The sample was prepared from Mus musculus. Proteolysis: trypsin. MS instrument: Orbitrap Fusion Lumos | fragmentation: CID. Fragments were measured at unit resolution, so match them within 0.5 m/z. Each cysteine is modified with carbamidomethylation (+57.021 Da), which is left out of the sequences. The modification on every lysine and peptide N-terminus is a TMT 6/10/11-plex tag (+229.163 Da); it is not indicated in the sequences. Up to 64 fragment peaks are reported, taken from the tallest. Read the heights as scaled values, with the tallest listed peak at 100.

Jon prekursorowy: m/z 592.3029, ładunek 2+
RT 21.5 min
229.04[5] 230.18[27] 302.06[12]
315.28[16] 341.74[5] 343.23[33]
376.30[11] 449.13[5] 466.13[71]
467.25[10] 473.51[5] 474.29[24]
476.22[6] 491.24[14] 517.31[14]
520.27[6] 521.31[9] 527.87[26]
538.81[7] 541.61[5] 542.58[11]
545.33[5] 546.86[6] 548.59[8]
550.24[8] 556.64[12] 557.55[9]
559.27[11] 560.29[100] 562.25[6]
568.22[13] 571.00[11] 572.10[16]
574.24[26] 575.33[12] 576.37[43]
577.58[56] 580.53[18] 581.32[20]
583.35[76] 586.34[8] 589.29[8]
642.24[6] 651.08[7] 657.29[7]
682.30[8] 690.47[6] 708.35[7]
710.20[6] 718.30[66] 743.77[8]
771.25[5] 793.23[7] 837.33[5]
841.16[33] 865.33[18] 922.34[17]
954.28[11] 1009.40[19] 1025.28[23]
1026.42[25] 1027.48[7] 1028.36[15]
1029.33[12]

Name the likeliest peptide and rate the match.
IMDEFGSR
Posterior probability: 99%

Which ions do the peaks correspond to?
583.35 parent-18^2, 466.13 y4, 718.30 b4, 343.23 b1, 841.16 y7, 474.29 b2, 1009.40 b7, 865.33 b5, 922.34 b6, 315.28 a1, 302.06 y3-17, 467.25 y4 13C, 589.29 b3, 710.20 y6, 449.13 y4-17, 837.33 a5

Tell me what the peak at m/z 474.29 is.
At m/z 474.29 the ion is b2, which denotes the first 2 residues (IM), charge 1+.